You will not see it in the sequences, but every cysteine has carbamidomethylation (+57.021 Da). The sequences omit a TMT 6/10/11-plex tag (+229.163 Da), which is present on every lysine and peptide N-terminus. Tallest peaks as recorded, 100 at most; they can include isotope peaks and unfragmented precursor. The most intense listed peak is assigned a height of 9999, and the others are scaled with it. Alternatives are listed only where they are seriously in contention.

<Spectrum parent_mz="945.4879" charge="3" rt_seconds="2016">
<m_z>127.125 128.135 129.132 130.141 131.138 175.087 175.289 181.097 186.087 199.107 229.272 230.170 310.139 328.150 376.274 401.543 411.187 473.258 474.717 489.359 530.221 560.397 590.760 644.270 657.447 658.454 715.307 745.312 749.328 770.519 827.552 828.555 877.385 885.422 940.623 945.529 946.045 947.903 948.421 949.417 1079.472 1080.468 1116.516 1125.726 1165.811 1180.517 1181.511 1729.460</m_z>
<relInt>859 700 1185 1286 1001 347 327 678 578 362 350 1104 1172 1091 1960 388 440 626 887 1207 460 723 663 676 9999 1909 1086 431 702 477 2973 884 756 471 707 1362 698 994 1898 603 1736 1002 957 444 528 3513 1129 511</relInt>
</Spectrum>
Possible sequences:
#1 QDM[Oxidation]EQAMTPTEMANALGLPALK - confident
Modifications: oxidation on M3
Molecular formula: C115[13C]8H206N28[15N]2O39S3
Theoretical neutral mass: 2833.4430 Da
Mass error: -0.4 ppm
Protein: ADP ribosylation factor like GTPase 1 (ARL1, A0A8V0YC61)
Location: 190-211
Species: Gallus gallus
Precursor neutral mass: 2833.442 Da
Fragment ions: tag reporter (127.125) | tag reporter (128.135) | tag reporter (129.132) | tag reporter (130.141) | tag reporter (131.138) | int TP-H2O (181.097) | int AN (186.087) | int TP (199.107) | whole tag (230.170) | int PTE-H2O (310.139) | int PTE (328.150) | y1 (376.274) | b2 (473.258) | y2 (489.359) | y3 (560.397) | int PTEMAN (644.270) | y4 (657.447) | y4 iso1 (658.454) | b4 (749.328) | y5 (770.519) | y6 (827.552) | y6 iso1 (828.555) | b5 (877.385) | y7 (940.623) | b6 (948.421) | b6 iso1 (949.417) | b7 (1079.472) | b7 iso1 (1080.468) | b8-CH4SO (1116.516) | y9 (1125.726) | b8 (1180.517) | b8 iso1 (1181.511)

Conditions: Derived from Gallus gallus. Digested with trypsin. Instrument = Q Exactive Plus; fragmentation = HCD.